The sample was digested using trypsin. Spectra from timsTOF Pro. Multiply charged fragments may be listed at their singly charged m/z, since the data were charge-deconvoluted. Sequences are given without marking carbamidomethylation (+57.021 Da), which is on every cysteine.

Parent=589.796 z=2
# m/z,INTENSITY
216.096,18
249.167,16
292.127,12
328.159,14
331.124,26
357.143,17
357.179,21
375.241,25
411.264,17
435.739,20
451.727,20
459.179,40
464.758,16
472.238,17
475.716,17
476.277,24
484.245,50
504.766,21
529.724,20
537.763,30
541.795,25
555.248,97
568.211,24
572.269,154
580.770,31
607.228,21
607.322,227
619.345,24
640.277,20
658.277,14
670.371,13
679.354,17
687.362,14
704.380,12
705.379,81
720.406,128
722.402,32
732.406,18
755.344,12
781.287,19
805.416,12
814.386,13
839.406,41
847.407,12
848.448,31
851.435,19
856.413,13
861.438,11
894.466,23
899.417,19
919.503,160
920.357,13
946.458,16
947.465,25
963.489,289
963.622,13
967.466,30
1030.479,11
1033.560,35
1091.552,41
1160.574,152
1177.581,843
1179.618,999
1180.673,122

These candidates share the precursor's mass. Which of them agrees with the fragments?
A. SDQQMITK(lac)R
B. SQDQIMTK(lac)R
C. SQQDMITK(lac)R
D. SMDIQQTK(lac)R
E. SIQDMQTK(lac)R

Choice B (SQDQIMTK(lac)R). Matched ions (b and y): 6 for A, 10 for B, 7 for C, 4 for D and 3 for E.

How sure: 0.90
Fragment matches:
mz,ion
963.489,y7
607.322,y4
572.269,b5
720.406,y5
555.248,b5-NH3
1091.552,y8
459.179,b4
537.763,y8-NH3^2+
331.124,b3
375.241,y2
476.277,y3
357.179,int(DQI)
216.096,b2
946.458,y7-NH3